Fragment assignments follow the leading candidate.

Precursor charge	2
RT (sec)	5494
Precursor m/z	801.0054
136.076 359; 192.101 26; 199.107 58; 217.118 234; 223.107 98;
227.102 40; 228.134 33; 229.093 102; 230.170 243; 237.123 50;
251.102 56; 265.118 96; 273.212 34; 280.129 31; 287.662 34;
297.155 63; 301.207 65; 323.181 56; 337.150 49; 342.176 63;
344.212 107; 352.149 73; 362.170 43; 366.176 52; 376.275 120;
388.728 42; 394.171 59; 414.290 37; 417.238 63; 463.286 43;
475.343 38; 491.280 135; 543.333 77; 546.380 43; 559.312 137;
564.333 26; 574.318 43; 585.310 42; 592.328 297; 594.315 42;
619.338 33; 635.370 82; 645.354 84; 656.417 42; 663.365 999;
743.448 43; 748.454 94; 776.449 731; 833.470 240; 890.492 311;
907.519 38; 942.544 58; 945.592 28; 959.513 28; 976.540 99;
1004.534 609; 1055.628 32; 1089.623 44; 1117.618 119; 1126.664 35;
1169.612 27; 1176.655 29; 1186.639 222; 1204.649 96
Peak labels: intact tag 230.170, y1 376.275, b3 543.333, b1 301.207, b7 942.544, y3 546.380, b5 743.448, b4 656.417, y2 475.343, b2 414.290, b9 1126.664, a1 273.212, b8 1055.628, y7 945.592
Leading candidate: [TMT6plex]-AIELSAQLAVK[TMT6plex]
Probability: 0.90
Mods: a TMT 6/10/11-plex tag on the N-terminus and a TMT 6/10/11-plex tag on K11; Elemental formula: C67[13C]8H131N15[15N]2O20; Calculated mass: 1599.9965 Da; Matched intensity: 12%; Backbone bonds with an ion: 9 of 10; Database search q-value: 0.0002; Source protein: MICOS complex subunit Mic60 (Mitofilin, P91928); Location: 229-239; Protein's organism: Drosophila melanogaster; Observed mass: 1599.996 Da; Stretches of unproven order: A6-Q7

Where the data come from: The biological source of the sample is Drosophila melanogaster. Conditions of this sample: run type: fraction series; strain: w1118; material: thorax (skeletal muscle), male; mixed conditions: age 1 week and 8 weeks; fraction: 1. Protease used: trypsin. Which instrument and fragmentation? Orbitrap Fusion and HCD.